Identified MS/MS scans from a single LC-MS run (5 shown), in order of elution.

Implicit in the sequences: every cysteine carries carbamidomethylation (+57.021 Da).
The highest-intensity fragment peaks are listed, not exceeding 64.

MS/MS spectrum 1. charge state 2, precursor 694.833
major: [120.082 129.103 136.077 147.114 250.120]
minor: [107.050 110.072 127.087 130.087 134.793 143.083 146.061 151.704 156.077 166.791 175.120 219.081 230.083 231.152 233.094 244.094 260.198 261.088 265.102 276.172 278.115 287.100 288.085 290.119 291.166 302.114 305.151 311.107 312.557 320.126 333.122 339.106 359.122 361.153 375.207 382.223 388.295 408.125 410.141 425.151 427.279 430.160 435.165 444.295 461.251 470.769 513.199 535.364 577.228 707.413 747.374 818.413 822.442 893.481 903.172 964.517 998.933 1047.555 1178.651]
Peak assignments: {"120.08": "immonium F", "129.10": "y1-H2O", "130.09": "y1-NH3", "136.08": "immonium Y", "143.08": "internal AA", "147.11": "y1", "219.08": "internal M(ox)A", "244.09": "internal ADG", "250.12": "a2", "260.20": "y2", "261.09": "b2-NH3", "276.17": "internal FK", "278.12": "b2", "288.09": "internal DGD", "290.12": "internal M(ox)AA", "311.11": "internal YM(ox)", "320.13": "internal GDF", "359.12": "internal ADGD", "361.15": "b3-CH4SO", "388.30": "y3", "408.13": "b3-NH3", "425.15": "b3", "535.36": "y4", "707.41": "y6", "822.44": "y7", "893.48": "y8", "964.52": "y9", "1047.56": "y10-CH4SO"}
Call: NYM(ox)AADGDFKIK
Assignment confidence: highly likely
PTMs: oxidation on M3
Protein: Galectin-1 (LGALS1, P09382)
Protein positions: 119-130

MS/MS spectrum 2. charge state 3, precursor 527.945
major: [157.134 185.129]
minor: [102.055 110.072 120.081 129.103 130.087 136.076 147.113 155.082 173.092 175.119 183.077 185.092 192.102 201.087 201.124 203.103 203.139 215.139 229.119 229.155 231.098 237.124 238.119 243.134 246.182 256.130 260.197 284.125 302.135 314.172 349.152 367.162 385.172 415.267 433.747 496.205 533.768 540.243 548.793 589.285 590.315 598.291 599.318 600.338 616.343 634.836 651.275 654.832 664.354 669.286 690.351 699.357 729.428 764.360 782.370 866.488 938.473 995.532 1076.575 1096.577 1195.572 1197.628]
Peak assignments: {"102.06": "immonium E", "110.07": "immonium H", "155.08": "internal AT-H2O", "157.13": "a2", "173.09": "internal AT", "183.08": "internal EA-H2O", "185.09": "internal TT-H2O", "185.13": "b2", "201.09": "internal EA", "203.10": "internal TT", "203.14": "y2", "215.14": "internal LE-CO", "231.10": "internal TE", "243.13": "internal LE", "284.13": "internal EAT-H2O", "302.14": "internal EAT", "314.17": "b3", "433.75": "y7^2", "548.79": "y9^2", "590.32": "y10-H2O^2", "599.32": "y10^2", "616.34": "y5", "634.84": "y11^2", "690.35": "b12^2", "699.36": "y12^2", "729.43": "y6", "866.49": "y7", "995.53": "y8", "1096.58": "y9", "1197.63": "y10"}
Call: ALEATTEHIRQELA
Assignment confidence: almost certain
PTMs: none
Protein: Talin-1 (TLN1, Q9Y490)
Protein positions: 2145-2158

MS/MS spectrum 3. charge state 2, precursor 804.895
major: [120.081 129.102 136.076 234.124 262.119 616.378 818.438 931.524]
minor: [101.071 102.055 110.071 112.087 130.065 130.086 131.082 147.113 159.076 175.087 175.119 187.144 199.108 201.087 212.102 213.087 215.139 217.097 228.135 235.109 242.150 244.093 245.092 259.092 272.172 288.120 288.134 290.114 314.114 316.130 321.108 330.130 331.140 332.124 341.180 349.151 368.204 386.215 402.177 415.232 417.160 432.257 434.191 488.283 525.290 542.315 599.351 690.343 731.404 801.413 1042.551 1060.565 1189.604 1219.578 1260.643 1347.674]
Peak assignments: {"102.06": "immonium E", "112.09": "immonium R-NH3", "120.08": "immonium F", "129.10": "y1-H2O", "130.09": "y1-NH3", "131.08": "internal SA-CO", "147.11": "y1", "159.08": "internal SA", "201.09": "internal AE", "217.10": "internal FS-H2O", "234.12": "a2", "235.11": "internal FS", "245.09": "b2-NH3", "259.09": "internal EE", "262.12": "b2", "288.12": "internal SAE", "330.13": "internal AEE", "331.14": "b3-H2O", "332.12": "b3-NH3", "349.15": "b3", "402.18": "b4-H2O", "415.23": "y3-NH3", "417.16": "internal SAEE", "432.26": "y3", "599.35": "y5-NH3", "616.38": "y5", "731.40": "y6", "801.41": "y7-NH3", "818.44": "y7", "931.52": "y8", "1042.55": "y9-H2O", "1060.57": "y9", "1189.60": "y10", "1260.64": "y11", "1347.67": "y12"}
Call: NFSAEEISDAIREK
Assignment confidence: almost certain
PTMs: none
Protein: Cytoplasmic dynein 1 heavy chain 1 (DYNC1H1, Q14204)
Protein positions: 3353-3366

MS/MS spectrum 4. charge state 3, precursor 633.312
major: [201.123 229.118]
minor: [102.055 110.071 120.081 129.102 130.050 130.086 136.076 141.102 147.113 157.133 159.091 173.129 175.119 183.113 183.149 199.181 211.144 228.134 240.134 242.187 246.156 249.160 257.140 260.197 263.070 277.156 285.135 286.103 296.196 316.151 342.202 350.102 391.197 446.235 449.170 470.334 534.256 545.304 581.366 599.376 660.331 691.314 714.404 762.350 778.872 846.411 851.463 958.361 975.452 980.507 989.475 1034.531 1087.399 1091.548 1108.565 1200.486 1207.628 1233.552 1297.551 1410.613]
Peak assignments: {"102.06": "immonium E", "110.07": "immonium H", "129.10": "y1-H2O", "130.09": "y1-NH3", "147.11": "y1", "183.15": "internal PI-CO", "201.12": "a2", "211.14": "internal PI", "228.13": "internal VQ", "229.12": "b2", "242.19": "y2-H2O", "260.20": "y2", "263.07": "internal DM(ox)", "316.15": "internal LSD", "342.20": "b3", "350.10": "internal SDM(ox)", "449.17": "internal SDM(ox)V", "470.33": "y4", "581.37": "y5-H2O", "599.38": "y5", "714.40": "y6", "778.87": "y13^2", "851.46": "y7", "980.51": "y8", "1108.57": "y9", "1207.63": "y10"}
Call: DLLSDM(ox)VQEHDEPILK
Assignment confidence: almost certain
PTMs: oxidation on M6
Protein: Nucleosome assembly protein 1-like 1 (NAP1L1, P55209)
Protein positions: 179-194

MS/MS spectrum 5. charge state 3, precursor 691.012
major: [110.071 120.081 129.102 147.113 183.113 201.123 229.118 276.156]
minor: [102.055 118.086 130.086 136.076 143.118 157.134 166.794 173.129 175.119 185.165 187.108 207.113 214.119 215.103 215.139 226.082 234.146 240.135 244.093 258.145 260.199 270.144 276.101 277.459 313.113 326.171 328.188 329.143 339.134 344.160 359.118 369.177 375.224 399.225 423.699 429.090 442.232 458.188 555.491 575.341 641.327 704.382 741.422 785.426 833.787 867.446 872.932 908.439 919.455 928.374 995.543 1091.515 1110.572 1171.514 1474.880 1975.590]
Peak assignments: {"102.06": "immonium E", "120.08": "immonium F", "129.10": "y1-H2O", "130.09": "y1-NH3", "136.08": "immonium Y", "147.11": "y1", "187.11": "internal DV-CO", "201.12": "a2", "214.12": "internal VN", "215.10": "internal DV", "226.08": "internal NE-H2O", "229.12": "b2", "244.09": "internal NE", "258.15": "y2-H2O", "276.16": "y2", "328.19": "b3", "329.14": "internal DVN", "359.12": "internal NED", "375.22": "y3", "442.23": "b4", "458.19": "internal DVNE", "575.34": "y5", "704.38": "y6", "867.45": "y7", "995.54": "y8", "1110.57": "y9"}
Call: LDVNEDFKDKYESLVEK
Assignment confidence: almost certain
PTMs: none
Protein: Deoxycytidine kinase (DCK, P27707)
Protein positions: 236-252

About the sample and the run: Taxon: Homo sapiens. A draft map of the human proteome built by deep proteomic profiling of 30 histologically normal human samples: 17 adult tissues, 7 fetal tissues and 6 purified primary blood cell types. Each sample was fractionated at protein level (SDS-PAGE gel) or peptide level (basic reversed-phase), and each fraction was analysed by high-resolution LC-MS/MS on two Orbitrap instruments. Conditions of this sample: clinical group: histologically normal; time: adult; material: B cells; extract: basic reversed-phase peptide fractionation; method: basic reversed-phase fractionation, LTQ Orbitrap Velos; fraction: 30. Peptides were fragmented with HCD.